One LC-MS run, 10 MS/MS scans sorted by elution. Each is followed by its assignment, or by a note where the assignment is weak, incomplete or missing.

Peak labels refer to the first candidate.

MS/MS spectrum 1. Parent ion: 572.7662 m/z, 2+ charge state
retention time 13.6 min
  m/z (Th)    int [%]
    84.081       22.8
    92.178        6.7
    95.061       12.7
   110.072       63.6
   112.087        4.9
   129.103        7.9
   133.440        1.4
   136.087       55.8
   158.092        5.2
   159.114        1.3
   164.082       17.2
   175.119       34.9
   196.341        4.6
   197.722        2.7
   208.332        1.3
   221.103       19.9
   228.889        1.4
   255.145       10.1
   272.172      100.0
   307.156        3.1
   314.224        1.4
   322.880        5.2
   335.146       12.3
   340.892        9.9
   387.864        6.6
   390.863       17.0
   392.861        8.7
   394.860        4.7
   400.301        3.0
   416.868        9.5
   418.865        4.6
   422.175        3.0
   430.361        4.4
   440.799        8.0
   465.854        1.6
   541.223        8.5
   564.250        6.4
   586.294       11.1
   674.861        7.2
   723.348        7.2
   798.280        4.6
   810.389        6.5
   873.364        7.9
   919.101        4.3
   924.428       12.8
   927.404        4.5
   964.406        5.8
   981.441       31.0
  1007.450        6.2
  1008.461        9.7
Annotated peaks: nothing assigned
Rank 1: none found

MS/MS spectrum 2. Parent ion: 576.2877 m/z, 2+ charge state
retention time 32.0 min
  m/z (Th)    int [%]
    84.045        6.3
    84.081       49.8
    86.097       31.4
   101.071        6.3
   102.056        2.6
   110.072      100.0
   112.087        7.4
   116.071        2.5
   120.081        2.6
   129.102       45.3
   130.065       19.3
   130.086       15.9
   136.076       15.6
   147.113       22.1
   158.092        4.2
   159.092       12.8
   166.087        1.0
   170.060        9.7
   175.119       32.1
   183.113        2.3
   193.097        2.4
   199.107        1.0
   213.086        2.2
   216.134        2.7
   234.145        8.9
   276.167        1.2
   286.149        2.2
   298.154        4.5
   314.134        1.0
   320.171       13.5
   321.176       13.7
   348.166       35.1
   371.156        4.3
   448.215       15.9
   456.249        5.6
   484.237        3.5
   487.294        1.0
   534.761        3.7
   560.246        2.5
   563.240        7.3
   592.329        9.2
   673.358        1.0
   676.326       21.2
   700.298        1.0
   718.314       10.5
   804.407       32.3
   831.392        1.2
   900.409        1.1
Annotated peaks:
ion	m/z
y1	175.119
y2	276.167
b4	448.215
b5	563.240
b6	676.326
y1-NH3	158.092
a2	216.134
imm(E-H2O)	84.045
imm(K-NH3)	84.081
imm(L/I)	86.097
imm(E)	102.056
imm(R-NH3)	112.087
imm(F)	120.081
Rank 1: KDGFDLAETR
Estimated confidence: likely, 70%
Could also be: something else [unlikely, 30%]

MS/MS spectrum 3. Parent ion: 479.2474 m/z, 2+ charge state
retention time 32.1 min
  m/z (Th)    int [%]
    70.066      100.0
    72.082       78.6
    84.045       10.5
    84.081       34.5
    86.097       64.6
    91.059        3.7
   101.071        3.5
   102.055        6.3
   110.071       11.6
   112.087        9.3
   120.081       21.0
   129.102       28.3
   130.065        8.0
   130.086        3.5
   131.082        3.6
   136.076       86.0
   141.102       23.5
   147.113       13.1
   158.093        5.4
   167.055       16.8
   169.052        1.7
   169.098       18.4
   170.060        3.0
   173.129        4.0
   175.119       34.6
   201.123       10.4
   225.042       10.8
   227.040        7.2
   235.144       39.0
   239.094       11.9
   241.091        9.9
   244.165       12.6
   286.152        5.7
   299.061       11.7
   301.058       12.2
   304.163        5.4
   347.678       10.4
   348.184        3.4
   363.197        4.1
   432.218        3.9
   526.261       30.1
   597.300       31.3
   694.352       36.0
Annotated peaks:
ion	m/z
y1	175.119
y3	363.197
y4	526.261
y5	597.300
y6	694.352
y6++	347.678
y1-NH3	158.093
a2	235.144
int PA-CO	141.102
int PA	169.098
imm(P)	70.066
imm(V)	72.082
imm(R-NH3)	112.087
imm(Y)	136.076
Rank 1: YVPAYSTR at M+1
Estimated confidence: probable, 85%
Could also be: something else [unlikely, 15%]

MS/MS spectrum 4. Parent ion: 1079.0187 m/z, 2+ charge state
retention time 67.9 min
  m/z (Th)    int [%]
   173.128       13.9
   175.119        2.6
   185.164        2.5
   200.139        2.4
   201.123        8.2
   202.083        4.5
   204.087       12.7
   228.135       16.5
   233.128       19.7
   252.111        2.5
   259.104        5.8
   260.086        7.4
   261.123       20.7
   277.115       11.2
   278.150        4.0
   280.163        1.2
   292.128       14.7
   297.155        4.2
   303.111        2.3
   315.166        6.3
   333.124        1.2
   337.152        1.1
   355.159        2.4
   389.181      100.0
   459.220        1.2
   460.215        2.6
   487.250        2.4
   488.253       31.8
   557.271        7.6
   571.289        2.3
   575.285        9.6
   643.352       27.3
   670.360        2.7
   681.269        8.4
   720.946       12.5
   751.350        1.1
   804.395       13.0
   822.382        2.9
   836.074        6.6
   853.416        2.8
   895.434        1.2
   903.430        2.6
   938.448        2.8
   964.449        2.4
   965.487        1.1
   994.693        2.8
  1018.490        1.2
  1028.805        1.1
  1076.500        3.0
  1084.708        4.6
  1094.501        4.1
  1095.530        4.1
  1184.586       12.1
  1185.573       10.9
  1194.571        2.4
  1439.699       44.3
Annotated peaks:
ion	m/z
y1	175.119
y6	804.395
y10	1184.586
y13	1439.699
b3	292.128
Rank 1: SGFEPSIPSAPPADLQEQMR
Estimated confidence: possible, 40%
Could also be: something else [possible, 60%]

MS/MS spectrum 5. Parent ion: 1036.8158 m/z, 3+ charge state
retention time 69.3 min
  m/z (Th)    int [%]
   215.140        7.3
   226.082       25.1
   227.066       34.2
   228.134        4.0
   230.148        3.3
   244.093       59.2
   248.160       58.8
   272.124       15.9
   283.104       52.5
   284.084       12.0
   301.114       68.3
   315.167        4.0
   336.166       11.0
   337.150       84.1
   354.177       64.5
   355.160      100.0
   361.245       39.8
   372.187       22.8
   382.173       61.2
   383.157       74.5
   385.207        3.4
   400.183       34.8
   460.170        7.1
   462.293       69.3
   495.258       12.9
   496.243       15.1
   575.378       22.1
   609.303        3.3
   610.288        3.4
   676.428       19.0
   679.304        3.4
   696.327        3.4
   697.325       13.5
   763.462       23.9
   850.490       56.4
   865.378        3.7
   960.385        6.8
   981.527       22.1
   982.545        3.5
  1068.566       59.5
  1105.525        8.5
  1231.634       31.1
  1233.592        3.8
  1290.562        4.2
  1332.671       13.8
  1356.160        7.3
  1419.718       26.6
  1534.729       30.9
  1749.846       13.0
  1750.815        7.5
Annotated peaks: nothing assigned
Rank 1: no peptide assigned

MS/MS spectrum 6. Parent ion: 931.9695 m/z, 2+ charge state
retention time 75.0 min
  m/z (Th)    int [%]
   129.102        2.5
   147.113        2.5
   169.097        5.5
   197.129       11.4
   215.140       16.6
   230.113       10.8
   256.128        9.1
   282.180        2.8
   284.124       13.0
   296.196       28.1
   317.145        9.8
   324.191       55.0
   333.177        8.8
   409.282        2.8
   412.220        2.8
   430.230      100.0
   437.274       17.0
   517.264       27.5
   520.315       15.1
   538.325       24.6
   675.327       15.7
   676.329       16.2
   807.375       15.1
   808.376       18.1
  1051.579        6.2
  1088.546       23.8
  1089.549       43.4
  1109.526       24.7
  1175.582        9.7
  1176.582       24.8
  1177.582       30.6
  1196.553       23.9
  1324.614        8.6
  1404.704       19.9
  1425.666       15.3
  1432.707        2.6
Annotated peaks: nothing assigned
Rank 1: none found

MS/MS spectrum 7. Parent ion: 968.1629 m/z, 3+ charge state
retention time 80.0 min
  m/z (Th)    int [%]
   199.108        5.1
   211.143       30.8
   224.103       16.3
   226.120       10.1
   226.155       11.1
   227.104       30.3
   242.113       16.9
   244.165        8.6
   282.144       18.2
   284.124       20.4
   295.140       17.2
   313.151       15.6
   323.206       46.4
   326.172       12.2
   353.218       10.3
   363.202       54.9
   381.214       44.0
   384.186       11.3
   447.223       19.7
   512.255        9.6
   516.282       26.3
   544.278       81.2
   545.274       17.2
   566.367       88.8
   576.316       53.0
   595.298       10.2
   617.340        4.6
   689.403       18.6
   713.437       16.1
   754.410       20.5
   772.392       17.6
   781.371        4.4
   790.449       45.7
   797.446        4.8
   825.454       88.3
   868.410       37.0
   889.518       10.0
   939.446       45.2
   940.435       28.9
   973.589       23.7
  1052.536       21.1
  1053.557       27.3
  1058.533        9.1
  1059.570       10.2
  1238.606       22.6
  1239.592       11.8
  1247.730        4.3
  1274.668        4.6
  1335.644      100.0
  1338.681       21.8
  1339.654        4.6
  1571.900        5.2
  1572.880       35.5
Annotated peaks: nothing assigned
Rank 1: none found

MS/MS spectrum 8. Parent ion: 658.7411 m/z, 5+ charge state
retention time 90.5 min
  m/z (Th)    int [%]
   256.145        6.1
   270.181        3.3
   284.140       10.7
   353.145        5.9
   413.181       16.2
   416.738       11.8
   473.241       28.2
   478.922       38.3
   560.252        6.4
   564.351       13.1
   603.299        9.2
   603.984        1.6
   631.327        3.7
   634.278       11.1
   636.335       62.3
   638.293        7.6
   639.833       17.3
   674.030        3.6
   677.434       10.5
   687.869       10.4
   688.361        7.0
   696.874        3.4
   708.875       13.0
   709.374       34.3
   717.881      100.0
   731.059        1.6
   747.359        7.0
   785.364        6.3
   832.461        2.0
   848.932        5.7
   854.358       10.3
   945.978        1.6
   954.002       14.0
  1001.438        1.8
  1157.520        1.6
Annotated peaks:
ion	m/z
y7	832.461
y7++	416.738
y12++	717.881
y12+++	478.922
y14++	848.932
y15+++	603.984
y16++	954.002
y16+++	636.335
y17+++	674.030
b8	854.358
b9	1001.438
b11	1157.520
y12-H2O++	708.875
y12-NH3++	709.374
b4-H2O	353.145
int PW-CO	256.145
int VGL	270.181
int PW	284.140
int PWE	413.181
int PLFD	473.241
int PWEF	560.252
int PPRHD	603.299
int PGAPWE	638.293
Rank 1: ESPGAPWEFVGLLPLFDPPRHDSAETIRR
Estimated confidence: probable, 90%
Could also be: none close

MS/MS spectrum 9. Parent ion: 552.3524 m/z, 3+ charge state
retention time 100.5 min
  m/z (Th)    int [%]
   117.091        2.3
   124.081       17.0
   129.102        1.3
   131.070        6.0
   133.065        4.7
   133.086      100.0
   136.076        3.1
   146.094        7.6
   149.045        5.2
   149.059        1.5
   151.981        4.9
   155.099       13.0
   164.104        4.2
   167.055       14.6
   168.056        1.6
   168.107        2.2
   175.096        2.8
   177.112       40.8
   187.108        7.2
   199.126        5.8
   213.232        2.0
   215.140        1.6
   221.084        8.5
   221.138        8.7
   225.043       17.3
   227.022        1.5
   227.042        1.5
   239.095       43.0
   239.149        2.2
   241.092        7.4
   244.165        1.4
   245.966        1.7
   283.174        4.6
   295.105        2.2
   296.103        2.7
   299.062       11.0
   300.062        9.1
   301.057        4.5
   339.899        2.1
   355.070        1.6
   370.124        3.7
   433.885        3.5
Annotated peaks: nothing assigned
Rank 1: no reliable match

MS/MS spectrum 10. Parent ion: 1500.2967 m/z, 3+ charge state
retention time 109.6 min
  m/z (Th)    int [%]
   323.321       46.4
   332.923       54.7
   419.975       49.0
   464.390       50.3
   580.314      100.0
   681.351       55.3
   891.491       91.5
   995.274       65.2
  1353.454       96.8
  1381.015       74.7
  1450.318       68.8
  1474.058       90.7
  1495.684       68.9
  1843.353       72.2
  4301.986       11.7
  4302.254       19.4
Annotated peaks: nothing assigned
Rank 1: none found

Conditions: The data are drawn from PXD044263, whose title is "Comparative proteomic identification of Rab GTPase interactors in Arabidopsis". Sampled organism(s): Arabidopsis thaliana. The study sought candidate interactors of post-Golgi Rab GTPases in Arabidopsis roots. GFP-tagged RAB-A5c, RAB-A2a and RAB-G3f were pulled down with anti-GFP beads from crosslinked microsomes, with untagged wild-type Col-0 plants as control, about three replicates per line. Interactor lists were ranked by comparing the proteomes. Sample conditions: strain: Col-0; material: roots; treatment: naphthyl acetic acid; dose: 5 µM; time: 3 days after treatment (17 days growth); medium: 0.3x Murashige and Skoog, 1% sucrose, liquid; extract: anti-GFP co-immunoprecipitation of crosslinked microsomes. Protein cleavage by trypsin. The instrument used was Q Exactive.